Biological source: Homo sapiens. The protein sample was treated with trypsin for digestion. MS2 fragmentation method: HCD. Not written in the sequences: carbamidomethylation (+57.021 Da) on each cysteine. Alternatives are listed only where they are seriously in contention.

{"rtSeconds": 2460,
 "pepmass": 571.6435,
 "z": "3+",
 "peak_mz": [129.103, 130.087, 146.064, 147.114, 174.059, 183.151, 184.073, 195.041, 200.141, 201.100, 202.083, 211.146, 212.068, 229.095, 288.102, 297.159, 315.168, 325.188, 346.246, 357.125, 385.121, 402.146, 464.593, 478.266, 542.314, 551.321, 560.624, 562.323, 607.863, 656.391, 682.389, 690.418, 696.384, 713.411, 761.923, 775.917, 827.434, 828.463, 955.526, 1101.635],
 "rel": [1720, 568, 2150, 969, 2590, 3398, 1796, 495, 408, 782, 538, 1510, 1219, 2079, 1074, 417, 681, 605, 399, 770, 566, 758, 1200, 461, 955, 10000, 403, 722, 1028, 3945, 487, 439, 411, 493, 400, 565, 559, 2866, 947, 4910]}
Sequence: [Acetyl]-MNNPIPSNLKSEAKK
Match confidence: 0.99
Chemical formula: C73H125N21O24S | Error: +9.3 ppm | Share of listed intensity explained: 82% | Bond coverage: 9 of 14 | Taxon: Homo sapiens
Labelled peaks: y1-H2O = 129.103, y1-NH3 = 130.087, a1 = 146.064, y1 = 147.114, b1 = 174.059, int. PI-CO = 183.151, int. SN-H2O = 184.073, int. AK = 200.141, int. NN-CO = 201.100, int. SN = 202.083, int. PI = 211.146, int. NN = 229.095, b2 = 288.102, int. SNL-H2O = 297.159, int. SNL = 315.168, int. NPI = 325.188, y3 = 346.246, b3-NH3 = 385.121, b3 = 402.146, y10-H2O(2+) = 542.314, y10(2+) = 551.321, y5 = 562.323, y11(2+) = 607.863, y12(2+) = 656.391, y6 = 690.418, y13(2+) = 713.411, y14-NH3(2+) = 761.923, y10 = 1101.635